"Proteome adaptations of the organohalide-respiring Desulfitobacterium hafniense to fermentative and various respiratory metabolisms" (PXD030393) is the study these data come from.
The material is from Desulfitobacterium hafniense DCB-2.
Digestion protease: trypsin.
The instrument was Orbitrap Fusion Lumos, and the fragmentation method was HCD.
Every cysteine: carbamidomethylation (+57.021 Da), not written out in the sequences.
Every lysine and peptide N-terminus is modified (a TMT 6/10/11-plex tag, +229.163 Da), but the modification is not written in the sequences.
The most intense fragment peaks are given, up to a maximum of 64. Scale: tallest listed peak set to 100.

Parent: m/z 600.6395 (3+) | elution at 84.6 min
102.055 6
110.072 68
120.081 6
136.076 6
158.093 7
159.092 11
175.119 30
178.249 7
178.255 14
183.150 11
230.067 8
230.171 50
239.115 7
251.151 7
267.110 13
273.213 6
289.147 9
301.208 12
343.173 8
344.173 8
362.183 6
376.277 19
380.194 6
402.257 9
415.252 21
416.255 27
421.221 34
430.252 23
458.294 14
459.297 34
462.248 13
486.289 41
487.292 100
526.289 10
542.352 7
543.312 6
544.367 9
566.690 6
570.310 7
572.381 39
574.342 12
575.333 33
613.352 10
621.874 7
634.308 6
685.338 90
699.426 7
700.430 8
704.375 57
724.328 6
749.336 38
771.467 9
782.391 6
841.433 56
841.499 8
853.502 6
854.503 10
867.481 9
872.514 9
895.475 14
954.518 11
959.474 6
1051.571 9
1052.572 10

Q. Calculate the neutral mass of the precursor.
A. 1798.897 Da, where the mass equals 3 times (m/z − 1.00728).

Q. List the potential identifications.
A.
#1 AEM(+15.99)GDPLHELTWR (confidence 0.99)

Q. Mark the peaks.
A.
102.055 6 immonium E
110.072 68 immonium H
120.081 6 ?
136.076 6 ?
158.093 7 y1-NH3
159.092 11 immonium W
175.119 30 y1
178.249 7 ?
178.255 14 ?
183.150 11 ?
230.067 8 ?
230.171 50 cleaved tag
239.115 7 ?
251.151 7 ?
267.110 13 ?
273.213 6 a1
289.147 9 ?
301.208 12 b1
343.173 8 ?
344.173 8 y2-NH3
362.183 6 internal-LHE-H2O
376.277 19 ?
380.194 6 internal-LHE
402.257 9 a2
415.252 21 ?
416.255 27 ?
421.221 34 y6 2+
430.252 23 b2
458.294 14 ?
459.297 34 ?
462.248 13 y3
486.289 41 ?
487.292 100 ?
526.289 10 y8 2+
542.352 7 ?
543.312 6 ?
544.367 9 ?
566.690 6 ?
570.310 7 b4-CH4SO
572.381 39 ?
574.342 12 ?
575.333 33 y4
613.352 10 ?
621.874 7 ?
634.308 6 b4
685.338 90 b5-CH4SO
699.426 7 ?
700.430 8 ?
704.375 57 y5
724.328 6 ?
749.336 38 b5
771.467 9 ?
782.391 6 b6-CH4SO
841.433 56 y6
841.499 8 ?
853.502 6 ?
854.503 10 ?
867.481 9 ?
872.514 9 ?
895.475 14 b7-CH4SO
954.518 11 y7
959.474 6 b7
1051.571 9 y8
1052.572 10 y8 iso1

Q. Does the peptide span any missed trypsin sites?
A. Zero.

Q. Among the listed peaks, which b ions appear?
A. b1, b2, b4, b5 and b7.